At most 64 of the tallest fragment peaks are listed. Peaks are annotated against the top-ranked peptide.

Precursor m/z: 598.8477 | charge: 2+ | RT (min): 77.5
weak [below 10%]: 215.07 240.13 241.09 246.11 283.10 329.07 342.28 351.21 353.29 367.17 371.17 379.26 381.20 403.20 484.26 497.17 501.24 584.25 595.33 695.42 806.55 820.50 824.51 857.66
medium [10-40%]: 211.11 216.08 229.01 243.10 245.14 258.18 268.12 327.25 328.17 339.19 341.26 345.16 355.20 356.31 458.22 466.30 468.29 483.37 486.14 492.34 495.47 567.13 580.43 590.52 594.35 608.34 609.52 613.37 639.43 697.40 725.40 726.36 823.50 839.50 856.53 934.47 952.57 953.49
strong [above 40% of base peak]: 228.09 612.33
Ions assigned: 211.11 b2-NH3; 228.09 b2; 245.14 y2; 341.26 b3; 495.47 b5; 608.34 b6; 695.42 b7; 806.55 b8-NH3; 823.50 b8; 839.50 y8-NH3; 856.53 y8; 857.66 y8 M+1; 934.47 b9-H2O; 952.57 b9; 953.49 b9 M+1
Putative peptide: VQLPGLSQELL
How sure: 99%
Elemental formula: C54H93N13O17; Monoisotopic mass: 1195.6812 Da; Precursor mass error: -0.3 ppm; Backbone bonds with an ion: 7 of 10; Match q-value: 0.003; Specificity: one end was not made by the enzyme

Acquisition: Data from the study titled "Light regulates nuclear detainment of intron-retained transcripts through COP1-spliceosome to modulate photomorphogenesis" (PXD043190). Taxon: Arabidopsis thaliana. Experimental condition: genotype: DCS5 overexpression (YFP tag); treatment: immunoprecipitation bait DCS5 (YFP tag). The digest was prepared with trypsin. Spectra were acquired by HCD fragmentation; the instrument was Orbitrap Fusion. Fragment tolerance: 0.5 m/z.